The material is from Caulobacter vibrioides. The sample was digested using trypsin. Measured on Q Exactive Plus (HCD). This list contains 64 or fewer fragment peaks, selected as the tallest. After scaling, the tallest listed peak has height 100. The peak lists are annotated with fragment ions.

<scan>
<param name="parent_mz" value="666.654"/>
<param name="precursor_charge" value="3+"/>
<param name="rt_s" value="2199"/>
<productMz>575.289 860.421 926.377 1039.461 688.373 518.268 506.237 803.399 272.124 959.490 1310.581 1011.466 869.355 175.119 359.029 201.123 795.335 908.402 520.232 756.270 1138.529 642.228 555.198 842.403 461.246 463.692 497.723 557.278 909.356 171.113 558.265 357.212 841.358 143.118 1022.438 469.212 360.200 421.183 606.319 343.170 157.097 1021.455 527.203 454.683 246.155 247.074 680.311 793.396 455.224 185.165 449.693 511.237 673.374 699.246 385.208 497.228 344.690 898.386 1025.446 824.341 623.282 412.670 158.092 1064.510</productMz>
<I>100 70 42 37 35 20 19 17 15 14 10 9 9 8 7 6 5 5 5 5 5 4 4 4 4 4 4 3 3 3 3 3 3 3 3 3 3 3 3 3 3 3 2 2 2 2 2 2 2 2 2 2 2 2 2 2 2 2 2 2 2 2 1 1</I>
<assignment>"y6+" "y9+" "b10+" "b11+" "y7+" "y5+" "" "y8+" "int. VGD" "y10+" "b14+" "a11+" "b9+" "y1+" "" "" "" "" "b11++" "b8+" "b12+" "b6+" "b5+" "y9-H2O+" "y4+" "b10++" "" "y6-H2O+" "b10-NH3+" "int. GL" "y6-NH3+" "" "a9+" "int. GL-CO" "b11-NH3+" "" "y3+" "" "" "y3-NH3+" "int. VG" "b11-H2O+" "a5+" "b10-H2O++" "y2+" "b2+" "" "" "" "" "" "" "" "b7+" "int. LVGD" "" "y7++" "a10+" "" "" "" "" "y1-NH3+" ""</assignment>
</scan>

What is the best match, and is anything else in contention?
1) MDGNHSGGLGLVGDIGGTNAR (very strong, 99%)

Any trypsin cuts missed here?
No.

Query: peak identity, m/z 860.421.
That peak, m/z 860.421, is y9+: the last 9 residues (GDIGGTNAR), charge 1+.